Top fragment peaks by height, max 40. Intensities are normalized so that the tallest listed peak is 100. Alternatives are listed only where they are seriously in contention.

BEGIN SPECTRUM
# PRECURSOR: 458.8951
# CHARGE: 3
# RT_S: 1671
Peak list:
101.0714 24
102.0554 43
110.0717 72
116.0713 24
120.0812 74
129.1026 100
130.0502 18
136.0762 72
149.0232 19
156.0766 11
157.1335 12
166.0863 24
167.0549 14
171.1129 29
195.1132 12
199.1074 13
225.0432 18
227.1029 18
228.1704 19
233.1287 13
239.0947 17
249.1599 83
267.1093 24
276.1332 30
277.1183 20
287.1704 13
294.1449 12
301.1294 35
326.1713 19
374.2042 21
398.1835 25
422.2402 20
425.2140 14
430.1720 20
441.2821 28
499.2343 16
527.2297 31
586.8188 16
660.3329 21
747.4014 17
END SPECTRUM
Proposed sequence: TPYHEPEVKQF
Assignment confidence: very high, 99%
Lower-ranked matches: none in contention
Matched intensity: 51%
Source protein: Uncharacterized protein (HERILL_LOCUS7955, A0A7R8UQI8)
Species: Hermetia illucens
Precursor neutral mass: 1373.663 Da
Order taken from the database: Y3-H4, P6-V8
Matched peaks: y1 +F 166.0863, y2 +Q 294.1449, y3 +K 422.2402, y6 +PEV 747.4014, y6++ 374.2042, y10+++ 425.2140, b2 +TP 199.1074, b4 +YH 499.2343, y2-H2O 276.1332, y2-NH3 277.1183, a2 171.1129, PEV internal 326.1713, PYH internal 398.1835, YHE internal 430.1720, imm(Q) 101.0714, imm(E) 102.0554, imm(H) 110.0717, imm(F) 120.0812, imm(Y) 136.0762

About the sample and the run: The sample under study is from Hermetia illucens. Sample conditions: material: whole larvae; time: fifth-instar larvae, 24 h after challenge; treatment: untreated control; extract: 8 M urea lysate, ultrafiltration filtrate (peptides). The samples were not digested with a protease. Spectra were recorded on Q Exactive HF-X using HCD fragmentation.